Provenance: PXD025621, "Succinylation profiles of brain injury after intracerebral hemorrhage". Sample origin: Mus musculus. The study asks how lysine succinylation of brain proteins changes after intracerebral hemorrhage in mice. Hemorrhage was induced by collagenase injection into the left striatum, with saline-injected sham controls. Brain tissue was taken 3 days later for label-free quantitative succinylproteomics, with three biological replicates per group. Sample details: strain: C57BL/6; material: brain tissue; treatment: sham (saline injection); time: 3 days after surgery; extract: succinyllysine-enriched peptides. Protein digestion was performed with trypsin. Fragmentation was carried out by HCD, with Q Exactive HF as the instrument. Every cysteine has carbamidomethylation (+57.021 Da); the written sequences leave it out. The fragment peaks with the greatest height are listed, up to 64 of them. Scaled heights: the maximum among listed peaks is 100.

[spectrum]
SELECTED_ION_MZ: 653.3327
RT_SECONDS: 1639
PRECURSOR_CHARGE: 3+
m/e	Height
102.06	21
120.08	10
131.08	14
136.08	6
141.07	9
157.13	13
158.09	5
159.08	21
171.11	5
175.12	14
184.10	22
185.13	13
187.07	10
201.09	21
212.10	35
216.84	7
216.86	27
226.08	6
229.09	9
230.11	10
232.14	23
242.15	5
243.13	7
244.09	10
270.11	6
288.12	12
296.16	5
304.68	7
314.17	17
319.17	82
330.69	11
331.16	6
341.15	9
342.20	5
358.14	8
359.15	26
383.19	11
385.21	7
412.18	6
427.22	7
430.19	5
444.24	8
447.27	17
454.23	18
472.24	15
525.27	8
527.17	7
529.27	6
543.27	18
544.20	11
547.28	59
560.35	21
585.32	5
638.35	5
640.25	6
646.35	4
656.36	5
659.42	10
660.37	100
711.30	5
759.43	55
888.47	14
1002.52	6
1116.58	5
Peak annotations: {"660.37": "y5", "319.17": "y3", "547.28": "y4", "759.43": "y6", "212.10": "b3-H2O", "359.15": "b4", "232.14": "y2", "159.08": "b2", "102.06": "immonium E", "201.09": "internal AE", "543.27": "b6", "454.23": "b5-H2O", "314.17": "internal AEL", "472.24": "b5", "175.12": "y1", "888.47": "y7", "131.08": "a2", "185.13": "internal LA", "157.13": "internal LA-CO", "288.12": "internal SAE", "330.69": "y5(2+)", "244.09": "internal EN", "230.11": "b3", "187.07": "internal GE", "141.07": "b2-H2O", "229.09": "internal NN", "341.15": "b4-H2O", "444.24": "a5", "525.27": "b6-H2O", "358.14": "internal ENN", "385.21": "internal AELA", "243.13": "internal EL", "1002.52": "y8", "270.11": "internal SAE-H2O", "226.08": "internal EN-H2O", "331.16": "a4", "342.20": "internal LK(succ)", "656.36": "b7", "296.16": "internal AEL-H2O", "158.09": "y1-NH3", "171.11": "internal LG", "638.35": "b7-H2O", "242.15": "internal ALG"}
Top hit: ASAELALGENNEVLK(succ)SGR - 0.99
Calculated monoisotopic mass: 1956.9752 Da
Precursor mass error: +0.5 ppm
Intensity explained: 79%
Organism: Mus musculus
Measured neutral mass: 1956.976 Da
Order not shown by the fragments: A1-S2, G8-N10